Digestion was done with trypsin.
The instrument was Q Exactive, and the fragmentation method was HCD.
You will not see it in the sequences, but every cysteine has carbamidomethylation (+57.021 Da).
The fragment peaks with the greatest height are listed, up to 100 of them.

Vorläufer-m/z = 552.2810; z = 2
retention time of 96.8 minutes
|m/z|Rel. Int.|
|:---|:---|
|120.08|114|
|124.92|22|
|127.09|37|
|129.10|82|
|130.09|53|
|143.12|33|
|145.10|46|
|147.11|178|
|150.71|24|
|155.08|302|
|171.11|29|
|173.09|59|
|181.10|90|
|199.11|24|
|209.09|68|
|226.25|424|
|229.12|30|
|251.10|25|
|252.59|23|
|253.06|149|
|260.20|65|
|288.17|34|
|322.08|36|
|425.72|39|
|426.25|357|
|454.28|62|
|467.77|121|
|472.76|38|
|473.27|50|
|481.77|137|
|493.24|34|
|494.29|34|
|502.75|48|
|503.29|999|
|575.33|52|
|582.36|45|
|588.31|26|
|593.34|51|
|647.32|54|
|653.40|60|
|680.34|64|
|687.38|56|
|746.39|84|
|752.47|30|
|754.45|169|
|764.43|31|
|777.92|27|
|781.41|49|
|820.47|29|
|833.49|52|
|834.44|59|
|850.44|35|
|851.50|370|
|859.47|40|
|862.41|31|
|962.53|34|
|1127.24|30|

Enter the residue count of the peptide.
It contains 9 residues.

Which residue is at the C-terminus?
That is lysine (K).

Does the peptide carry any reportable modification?
Yes, the following: phosphorylation on T2.

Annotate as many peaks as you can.
147.11 [y1 +K], 260.20 [y2 +I], 653.40 [y5 +FFV], 754.45 [y6 +T], 851.50 [y7 +P], 426.25 [y7(2+)], 253.06 [b2 +AT[Phospho]], 129.10 [y1-H2O], 130.09 [y1-NH3], 833.49 [y7-H2O], 467.77 [y8-H3PO4(2+)], 155.08 [b2-H3PO4], 647.32 [b6-H3PO4], 746.39 [b7-H3PO4], 859.47 [b8-H3PO4], 503.29 [parent-H3PO4(2+)], 171.11 [PT-CO internal], 181.10 [PT-H2O internal], 199.11 [PT internal], 493.24 [PTFF internal], 120.08 [Imm-F]

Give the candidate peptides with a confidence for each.
AT[Phospho]PTFFVIK (confidence 0.99)